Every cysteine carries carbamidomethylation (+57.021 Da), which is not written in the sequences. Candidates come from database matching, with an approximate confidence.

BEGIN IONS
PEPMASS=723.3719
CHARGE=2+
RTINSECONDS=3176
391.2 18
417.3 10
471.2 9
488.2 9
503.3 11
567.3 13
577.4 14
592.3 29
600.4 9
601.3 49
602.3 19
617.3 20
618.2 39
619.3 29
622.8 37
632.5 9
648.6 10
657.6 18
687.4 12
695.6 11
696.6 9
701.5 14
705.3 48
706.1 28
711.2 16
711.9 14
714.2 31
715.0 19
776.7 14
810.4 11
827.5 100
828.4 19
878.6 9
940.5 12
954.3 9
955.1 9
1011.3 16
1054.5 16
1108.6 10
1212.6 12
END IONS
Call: EYVNLPINGNGKQ, 0.99
Modifications: none
Formula: C63H100N18O21
Intensity explained: 41%
Precursor neutral mass: 1444.729 Da
Order not fixed by the main ion series: E1-Y2, P6-I7, G9-Q13
Peak identities: 827.5 = y8; 601.3 = b5-H2O; 714.2 = p-H2O++; 619.3 = b5; 617.3 = y6; 828.4 = y8 M+1; 1054.5 = y10; 577.4 = y11++; 940.5 = y9; 503.3 = y5; 810.4 = y8-NH3; 488.2 = b4-H2O

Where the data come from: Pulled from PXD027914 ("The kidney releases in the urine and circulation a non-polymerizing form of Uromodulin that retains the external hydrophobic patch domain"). Species of origin: Homo sapiens. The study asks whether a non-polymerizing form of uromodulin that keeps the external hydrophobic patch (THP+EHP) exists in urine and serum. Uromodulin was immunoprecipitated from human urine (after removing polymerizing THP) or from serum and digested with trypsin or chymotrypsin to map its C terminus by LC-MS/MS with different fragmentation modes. Experimental condition: method: Orbitrap Fusion Lumos, chymotrypsin digest, CID. Enzymatic digestion was performed using chymotrypsin. For these spectra the fragmentation method was CID. Fragment m/z values are accurate only to about 0.5.